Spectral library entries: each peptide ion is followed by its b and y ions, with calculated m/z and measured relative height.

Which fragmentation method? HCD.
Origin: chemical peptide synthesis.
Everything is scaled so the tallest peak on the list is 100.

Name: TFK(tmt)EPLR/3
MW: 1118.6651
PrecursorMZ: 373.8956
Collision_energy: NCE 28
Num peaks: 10
175.119 39 y1+
193.132 5 y3++
249.123 9 b2+
288.203 13 y2+
303.694 12 b3++
385.256 46 y3+
436.282 100 y5++
509.816 16 y6++
514.298 15 y4+
606.381 6 b3+

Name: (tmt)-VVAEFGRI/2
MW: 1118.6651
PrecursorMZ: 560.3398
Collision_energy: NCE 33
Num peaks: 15
132.102 9 y1+
288.203 3 y2+
311.171 1 y5++
329.239 56 b1+
345.224 3 y3+
428.307 27 b2+
492.293 56 y4+
494.793 55 b7++
499.344 25 b3+
621.336 7 y5+
628.387 100 b4+
692.373 19 y6+
775.455 20 b5+
791.441 45 y7+
832.477 15 b6+

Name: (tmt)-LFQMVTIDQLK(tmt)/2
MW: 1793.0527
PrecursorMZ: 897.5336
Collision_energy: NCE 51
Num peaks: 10
343.254 100 b1+
376.276 24 y1+
489.360 8 y2+
490.323 61 b2+
617.418 6 y3+
618.381 69 b3+
732.445 2 y4+
749.422 19 b4+
848.490 4 b5+
949.538 1 b6+

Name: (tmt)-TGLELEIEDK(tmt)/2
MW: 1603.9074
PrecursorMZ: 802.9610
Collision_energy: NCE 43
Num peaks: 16
331.218 31 b1+
376.276 100 y1+
388.239 45 b2+
491.303 22 y2+
501.323 30 b3+
620.345 18 y3+
630.366 70 b4+
733.429 16 y4+
743.450 21 b5+
862.472 8 y5+
872.493 41 b6+
975.556 9 y6+
985.577 3 b7+
1114.619 4 b8+
1229.646 8 b9+
1274.704 5 y9+

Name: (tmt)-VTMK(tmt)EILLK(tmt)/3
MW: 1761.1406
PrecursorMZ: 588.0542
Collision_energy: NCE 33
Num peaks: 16
329.239 47 b1+
376.276 39 y1+
430.286 10 b2+
459.796 24 b4++
489.360 38 y2+
524.317 89 b5++
561.327 7 b3+
580.859 100 b6++
601.418 18 y6++
602.444 54 y3+
637.401 57 b7++
666.938 17 y7++
693.943 33 b8++
715.528 23 y4+
717.462 80 y8++
844.570 12 y5+

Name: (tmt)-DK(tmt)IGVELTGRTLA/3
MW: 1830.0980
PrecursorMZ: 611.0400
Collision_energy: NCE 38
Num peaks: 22
203.139 9 y2+
345.197 55 b1+
351.731 39 b2++
408.273 24 b3++
436.784 58 b4++
460.288 3 y4+
486.318 41 b5++
517.309 12 y5+
550.839 100 b6++
607.381 55 b7++
618.357 22 y6+
657.905 21 b8++
686.416 17 b9++
731.441 27 y7+
743.961 47 y12++
814.990 4 b11++
860.484 23 y8+
872.561 4 b4+
959.552 8 y9+
1016.573 28 y10+
1100.672 4 b6+
1129.658 13 y11+

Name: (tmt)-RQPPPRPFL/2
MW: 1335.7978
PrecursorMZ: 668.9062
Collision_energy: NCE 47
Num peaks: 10
279.170 27 y2+
354.721 79 b4++
376.223 24 y3+
386.271 100 b1+
403.248 29 b5++
481.298 13 b6++
514.330 23 b2+
629.377 15 y5+
726.430 26 y6+
823.482 68 y7+

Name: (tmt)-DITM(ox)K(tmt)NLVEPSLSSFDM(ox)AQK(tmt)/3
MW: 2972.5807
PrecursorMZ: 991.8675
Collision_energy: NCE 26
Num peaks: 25
345.197 8 b1+
376.276 16 y1+
504.334 8 y2+
575.371 8 y3+
589.336 4 b6++
645.878 20 b7++
695.412 44 b8++
722.407 16 y4+
728.371 20 y11++
759.934 100 b9++
792.892 4 y12++
808.460 4 b10++
837.434 8 y5+
851.976 8 b11++
908.518 16 b12++
952.034 8 b13++
984.502 4 y6+
995.550 4 b14++
1071.534 8 y7+
1126.598 16 b16++
1158.566 12 y8+
1299.663 4 b19++
1455.735 24 y11+
1518.860 8 b9+
1584.778 8 y12+